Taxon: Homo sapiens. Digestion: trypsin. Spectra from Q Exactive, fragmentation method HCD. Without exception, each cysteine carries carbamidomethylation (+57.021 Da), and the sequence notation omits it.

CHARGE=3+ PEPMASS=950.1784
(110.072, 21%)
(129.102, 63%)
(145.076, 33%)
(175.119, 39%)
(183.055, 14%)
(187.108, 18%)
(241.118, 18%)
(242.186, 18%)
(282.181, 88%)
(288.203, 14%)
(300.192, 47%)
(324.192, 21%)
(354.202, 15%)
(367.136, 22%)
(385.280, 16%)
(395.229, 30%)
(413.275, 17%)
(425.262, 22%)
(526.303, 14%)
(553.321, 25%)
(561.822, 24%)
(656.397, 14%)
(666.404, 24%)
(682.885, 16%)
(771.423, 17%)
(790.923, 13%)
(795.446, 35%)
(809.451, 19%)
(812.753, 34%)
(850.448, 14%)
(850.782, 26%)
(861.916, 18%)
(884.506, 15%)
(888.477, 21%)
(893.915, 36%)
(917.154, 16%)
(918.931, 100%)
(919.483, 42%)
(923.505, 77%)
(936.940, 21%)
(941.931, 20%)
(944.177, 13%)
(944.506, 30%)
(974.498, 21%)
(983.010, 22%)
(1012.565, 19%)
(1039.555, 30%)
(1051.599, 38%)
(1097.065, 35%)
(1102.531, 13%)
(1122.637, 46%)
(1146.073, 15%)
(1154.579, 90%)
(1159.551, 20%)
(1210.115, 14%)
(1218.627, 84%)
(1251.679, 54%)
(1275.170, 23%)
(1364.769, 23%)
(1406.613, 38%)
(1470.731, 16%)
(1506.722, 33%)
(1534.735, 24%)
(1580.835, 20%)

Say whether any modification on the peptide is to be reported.
No, nothing to report.

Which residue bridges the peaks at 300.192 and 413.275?
The spacing of 113.083 matches leucine or isoleucine (L/I), whose residue mass is 113.084.

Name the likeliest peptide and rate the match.
VSLLKDDLQGAQSEIEAKQEIQHLR
Match confidence: 99%

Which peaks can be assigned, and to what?
m/z 175.119: y1
m/z 288.203: y2
m/z 425.262: y3
m/z 553.321: y4
m/z 666.404: y5
m/z 795.446: y6
m/z 923.505: y7
m/z 1051.599: y8
m/z 526.303: y8^2
m/z 1122.637: y9
m/z 561.822: y9^2
m/z 1251.679: y10
m/z 1364.769: y11
m/z 682.885: y11^2
m/z 1580.835: y13
m/z 790.923: y13^2
m/z 983.010: y17^2
m/z 1039.555: y18^2
m/z 1097.065: y19^2
m/z 1154.579: y20^2
m/z 1218.627: y21^2
m/z 1275.170: y22^2
m/z 850.448: y22^3
m/z 917.154: y24^3
m/z 187.108: b2
m/z 300.192: b3
m/z 413.275: b4
m/z 656.397: b6
m/z 771.423: b7
m/z 884.506: b8
m/z 1012.565: b9
m/z 974.498: y17-17^2
m/z 1146.073: y20-17^2
m/z 1210.115: y21-17^2
m/z 282.181: b3-18
m/z 385.280: a4
m/z 944.177: precursor-18^3
m/z 944.506: precursor-17^3
m/z 242.186: int LK
m/z 110.072: Imm-H
m/z 850.782: y22^3 iso1